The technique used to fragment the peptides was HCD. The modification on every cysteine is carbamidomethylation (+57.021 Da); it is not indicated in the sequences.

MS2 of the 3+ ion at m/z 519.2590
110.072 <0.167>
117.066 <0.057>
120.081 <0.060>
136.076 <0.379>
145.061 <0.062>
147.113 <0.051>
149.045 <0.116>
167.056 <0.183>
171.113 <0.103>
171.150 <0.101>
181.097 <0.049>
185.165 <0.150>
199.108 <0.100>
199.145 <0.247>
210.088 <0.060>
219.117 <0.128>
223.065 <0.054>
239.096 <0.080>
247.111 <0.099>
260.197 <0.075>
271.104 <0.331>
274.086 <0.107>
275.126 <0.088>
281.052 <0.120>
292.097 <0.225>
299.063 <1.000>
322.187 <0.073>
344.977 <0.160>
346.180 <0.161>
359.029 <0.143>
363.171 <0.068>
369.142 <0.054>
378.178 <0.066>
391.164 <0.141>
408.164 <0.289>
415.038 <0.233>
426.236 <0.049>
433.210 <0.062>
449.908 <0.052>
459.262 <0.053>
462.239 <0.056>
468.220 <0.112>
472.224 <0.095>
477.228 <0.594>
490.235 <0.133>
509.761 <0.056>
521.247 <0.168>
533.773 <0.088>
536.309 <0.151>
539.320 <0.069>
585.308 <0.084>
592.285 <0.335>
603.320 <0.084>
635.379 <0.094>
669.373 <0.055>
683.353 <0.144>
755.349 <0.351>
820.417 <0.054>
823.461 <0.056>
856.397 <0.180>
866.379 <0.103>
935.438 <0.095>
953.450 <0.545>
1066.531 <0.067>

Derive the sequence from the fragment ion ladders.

A neutral mass of 1554.755 Da follows from the precursor at m/z 519.2590 with charge 3+.

The y series goes from the C-terminus, and its starting value is water plus a proton (19.018):
y2 271.104: +252.086 = a gap consistent with D + H
y3 408.164: +137.060 = H
y4 521.247: +113.083 = L/I
y5 592.285: +71.038 = A
y6 755.349: +163.064 = Y
y7 856.397: +101.048 = T
y8 953.450: +97.053 = P
y9 1066.531: +113.081 = L/I
From the final y ion to the whole peptide (MH+): 489.23 = a gap, not read here

b series read N-terminus first; origin at a proton (1.007):
b2 145.061: +144.054 = a gap consistent with G + S
b3 292.097: +147.036 = M(+15.99)
b4 391.164: +99.067 = V
b5 490.235: +99.071 = V
b6 603.320: +113.085 = L/I

Reading, N- to C-terminus: [144.054 Da]M[+15.9949]VVLPTYALH[252.086 Da] (unresolved stretches are given as masses). L stands for leucine or isoleucine, which have the same mass.

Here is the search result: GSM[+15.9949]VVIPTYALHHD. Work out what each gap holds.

- GS: calculated 144.053, observed 144.054
- HD: calculated 252.086, observed 252.086
Total: 1554.750 Da calculated, 1554.755 Da from the precursor.

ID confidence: 0.99
Interpreted peaks:
* 271.104 = y2
* 408.164 = y3
* 521.247 = y4
* 592.285 = y5
* 755.349 = y6
* 378.178 = y6++
* 856.397 = y7
* 953.450 = y8
* 477.228 = y8++
* 1066.531 = y9
* 533.773 = y9++
* 145.061 = b2
* 292.097 = b3
* 391.164 = b4
* 490.235 = b5
* 603.320 = b6
* 935.438 = y8-H2O
* 468.220 = y8-H2O++
* 274.086 = b3-H2O
* 426.236 = b5-CH4SO
* 472.224 = b5-H2O
* 539.320 = b6-CH4SO
* 585.308 = b6-H2O
* 117.066 = a2
* 363.171 = a4
* 462.239 = a5
* 171.113 = int. PT-CO
* 171.150 = int. VV-CO
* 181.097 = int. PT-H2O
* 199.108 = int. PT
* 199.145 = int. VV
* 219.117 = int. M[+15.9949]V-CO
* 247.111 = int. M[+15.9949]V
* 275.126 = int. HH
* 322.187 = int. ALH
* 346.180 = int. M[+15.9949]VV
* 433.210 = int. SM[+15.9949]VV
* 459.262 = int. M[+15.9949]VVI
* 683.353 = int. PTYALH
* 110.072 = Imm-H
* 136.076 = Imm-Y